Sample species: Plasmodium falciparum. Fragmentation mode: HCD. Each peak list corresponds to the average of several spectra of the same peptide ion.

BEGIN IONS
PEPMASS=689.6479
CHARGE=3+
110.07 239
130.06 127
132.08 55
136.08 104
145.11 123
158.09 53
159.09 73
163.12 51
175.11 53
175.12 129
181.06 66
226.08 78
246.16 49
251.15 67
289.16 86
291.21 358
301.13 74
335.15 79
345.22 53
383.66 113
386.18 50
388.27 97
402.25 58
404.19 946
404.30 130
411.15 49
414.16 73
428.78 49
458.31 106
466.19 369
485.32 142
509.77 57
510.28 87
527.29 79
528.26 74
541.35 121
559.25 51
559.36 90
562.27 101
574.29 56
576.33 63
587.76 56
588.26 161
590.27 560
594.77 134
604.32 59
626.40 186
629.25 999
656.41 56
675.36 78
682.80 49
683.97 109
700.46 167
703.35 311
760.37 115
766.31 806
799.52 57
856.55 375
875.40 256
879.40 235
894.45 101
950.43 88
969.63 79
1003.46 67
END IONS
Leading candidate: [iTRAQ4plex]-GSDWLGDQNAIHYMC[Carbamidomethyl]R 99%
Chemical formula: C85[13C]3H131N26[15N]O27S2
Calculated mass: 2065.9220 Da
Intensity explained: 65%
Annotated peaks: 110.07 (Imm-H), 136.08 (Imm-Y), 145.11 (cleaved tag), 158.09 (y1-NH3+), 159.09 (Imm-W), 175.12 (y1+), 251.15 (int IH), 289.16 (b2+), 301.13 (int HY), 335.15 (y2+), 383.66 (y5++), 386.18 (b3-H2O+), 404.19 (b3+), 466.19 (y3+), 562.27 (a4+), 588.26 (y9-NH3++), 590.27 (b4+), 629.25 (y4+), 675.36 (a5+), 682.80 (y11++), 683.97 (precursor-NH3+++), 703.35 (b5+), 760.37 (b6+), 766.31 (y5+), 875.40 (b7+), 879.40 (y6+), 950.43 (y7+), 1003.46 (b8+)